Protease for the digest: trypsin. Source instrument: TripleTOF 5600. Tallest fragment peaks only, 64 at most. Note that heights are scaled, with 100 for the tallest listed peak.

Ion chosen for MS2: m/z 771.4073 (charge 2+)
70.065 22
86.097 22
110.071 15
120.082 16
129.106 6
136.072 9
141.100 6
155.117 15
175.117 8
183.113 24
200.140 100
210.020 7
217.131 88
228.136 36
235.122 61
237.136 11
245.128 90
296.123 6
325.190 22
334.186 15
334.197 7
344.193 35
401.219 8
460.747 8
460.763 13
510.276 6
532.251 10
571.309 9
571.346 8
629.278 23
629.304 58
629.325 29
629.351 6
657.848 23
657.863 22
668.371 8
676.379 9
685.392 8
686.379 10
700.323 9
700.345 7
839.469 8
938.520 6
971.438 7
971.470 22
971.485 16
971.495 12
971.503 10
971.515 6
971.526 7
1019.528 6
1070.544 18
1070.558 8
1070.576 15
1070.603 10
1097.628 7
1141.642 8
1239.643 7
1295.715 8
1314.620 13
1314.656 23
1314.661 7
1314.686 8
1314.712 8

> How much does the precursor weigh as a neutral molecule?
M = (m/z − 1.00728) × 2 = 1540.800 Da.

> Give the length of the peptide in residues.
Residue count: 15.

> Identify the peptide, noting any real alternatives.
NLPFVGTLAPHVYGG (confidence 99%)

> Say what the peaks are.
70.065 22 Imm-P
86.097 22 Imm-L/I
110.071 15 Imm-H
120.082 16 Imm-F
129.106 6 ?
136.072 9 ?
141.100 6 ?
155.117 15 ?
175.117 8 ?
183.113 24 ?
200.140 100 a2
210.020 7 ?
217.131 88 ?
228.136 36 b2
235.122 61 ?
237.136 11 ?
245.128 90 ?
296.123 6 y3
325.190 22 b3
334.186 15 internal-PHV
334.197 7 ?
344.193 35 ?
401.219 8 internal-PFVG
460.747 8 ?
460.763 13 ?
510.276 6 ?
532.251 10 y5
571.309 9 ?
571.346 8 ?
629.278 23 ?
629.304 58 y6
629.325 29 ?
629.351 6 ?
657.848 23 y13^2+
657.863 22 ?
668.371 8 ?
676.379 9 ?
685.392 8 ?
686.379 10 ?
700.323 9 ?
700.345 7 y7
839.469 8 ?
938.520 6 ?
971.438 7 ?
971.470 22 ?
971.485 16 ?
971.495 12 y10
971.503 10 ?
971.515 6 ?
971.526 7 ?
1019.528 6 ?
1070.544 18 ?
1070.558 8 y11
1070.576 15 ?
1070.603 10 ?
1097.628 7 ?
1141.642 8 ?
1239.643 7 ?
1295.715 8 ?
1314.620 13 ?
1314.656 23 ?
1314.661 7 ?
1314.686 8 y13
1314.712 8 ?

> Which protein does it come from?
Hypoxanthine phosphoribosyltransferase (SGL43_05596, A0ABM9H4J4), residues 170 to 184; the same sequence is also encoded elsewhere (other genes: 1).

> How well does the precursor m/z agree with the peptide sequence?
Calculated m/z: 771.4092; error: -2.4 ppm.

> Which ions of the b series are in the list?
b2 and b3.

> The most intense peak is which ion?
m/z 200.140: a2, the first 2 residues (NL), charge 1+, minus CO.